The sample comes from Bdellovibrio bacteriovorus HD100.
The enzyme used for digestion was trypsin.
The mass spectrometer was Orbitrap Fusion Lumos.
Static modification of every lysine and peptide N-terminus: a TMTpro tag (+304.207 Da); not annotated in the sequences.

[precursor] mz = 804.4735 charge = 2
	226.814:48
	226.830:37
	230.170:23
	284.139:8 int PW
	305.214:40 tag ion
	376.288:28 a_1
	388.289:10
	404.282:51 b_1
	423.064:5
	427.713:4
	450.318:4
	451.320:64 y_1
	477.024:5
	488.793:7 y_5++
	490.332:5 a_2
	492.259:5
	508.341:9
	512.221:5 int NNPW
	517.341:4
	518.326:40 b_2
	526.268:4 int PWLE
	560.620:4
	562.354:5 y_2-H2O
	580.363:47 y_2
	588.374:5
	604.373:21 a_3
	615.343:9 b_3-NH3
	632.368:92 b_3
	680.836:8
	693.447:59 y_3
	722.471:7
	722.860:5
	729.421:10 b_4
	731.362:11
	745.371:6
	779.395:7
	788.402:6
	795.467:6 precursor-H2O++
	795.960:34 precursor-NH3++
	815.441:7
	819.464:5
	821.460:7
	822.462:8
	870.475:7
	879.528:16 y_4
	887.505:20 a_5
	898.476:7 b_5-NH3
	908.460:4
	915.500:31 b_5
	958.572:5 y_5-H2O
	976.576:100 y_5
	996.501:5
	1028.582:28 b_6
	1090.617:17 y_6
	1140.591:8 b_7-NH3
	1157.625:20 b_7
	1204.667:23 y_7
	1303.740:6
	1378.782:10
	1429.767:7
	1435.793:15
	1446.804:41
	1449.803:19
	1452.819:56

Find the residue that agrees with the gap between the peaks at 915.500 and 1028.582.
Gap 113.082: leucine or isoleucine (L/I), residue mass 113.084.

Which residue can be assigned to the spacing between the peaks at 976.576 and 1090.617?
Delta = 114.041; match: asparagine (N) (residue mass 114.043).

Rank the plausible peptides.
VNNPWLEK [very strong]

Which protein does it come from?
Flagellar hook-associated protein 1 (flgK, Q6MQD3), residues 69 to 76.